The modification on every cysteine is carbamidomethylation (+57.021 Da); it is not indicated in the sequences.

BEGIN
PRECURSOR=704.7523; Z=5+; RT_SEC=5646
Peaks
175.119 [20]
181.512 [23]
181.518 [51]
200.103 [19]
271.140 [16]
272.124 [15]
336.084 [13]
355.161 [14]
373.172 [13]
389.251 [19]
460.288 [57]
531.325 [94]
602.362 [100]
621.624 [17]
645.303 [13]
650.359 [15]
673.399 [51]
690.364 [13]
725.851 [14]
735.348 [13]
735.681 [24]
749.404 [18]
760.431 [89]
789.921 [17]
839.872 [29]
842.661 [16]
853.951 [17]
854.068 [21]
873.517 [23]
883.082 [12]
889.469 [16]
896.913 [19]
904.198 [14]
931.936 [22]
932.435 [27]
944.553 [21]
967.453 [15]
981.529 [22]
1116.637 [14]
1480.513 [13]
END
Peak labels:
- y(1) +R, 175.119
- y(3) +TL, 389.251
- y(4) +A, 460.288
- y(5) +A, 531.325
- y(6) +A, 602.362
- y(7) +A, 673.399
- y(8) +S, 760.431
- y(9) +L, 873.517
- y(10) +A, 944.553
- y(12) +TA, 1116.637
- b(3) +AAE, 272.124
- b(4) +T, 373.172
- b(15)++, 839.872
- b(17)++ +IA, 931.936
- b(18)++ +A, 967.453
- y(16)-H2O++, 749.404
- b(4)-H2O, 355.161
- internal-AQ, 200.103
- internal-AAQ, 271.140
- b(17)++ iso1, 932.435
First choice: AAETELDFMAEARNEIAAAQAAETAALSAAAATLR
Confidence in the match: good
Also possible: none in contention
Modifications: none; Formula: C148H243N43O54S; Calculated mass: 3518.7311 Da; Error: -1.7 ppm; Explained intensity: 65%; Bonds covered: 15 of 34; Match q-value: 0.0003; From protein: Cilia- and flagella-associated protein 74 (CFAP74, D4P3R7); Location: 202-236; Organism: Chlamydomonas reinhardtii; Neutral mass: 3518.725 Da; Residues the ladder does not order: A1-E3, E5-E15, I16-A17, A19-E23, T24-A25, T33-L34

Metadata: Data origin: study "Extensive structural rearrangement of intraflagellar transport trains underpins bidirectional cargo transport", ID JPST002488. Organism: Chlamydomonas reinhardtii. Sample details: strain: CC-4422 (dhc1b-3, mt+); genotype: dhc1b-3 temperature-sensitive dynein-2 heavy chain mutant; material: cilia; treatment: 34 °C for 10 hours, in situ DSSO cross-linking; medium: Tris-acetate-phosphate (TAP); extract: DSSO cross-linked peptides, size exclusion chromatography fraction; fraction: SEC B2. The proteins were cleaved with trypsin. These spectra were measured on Orbitrap Eclipse.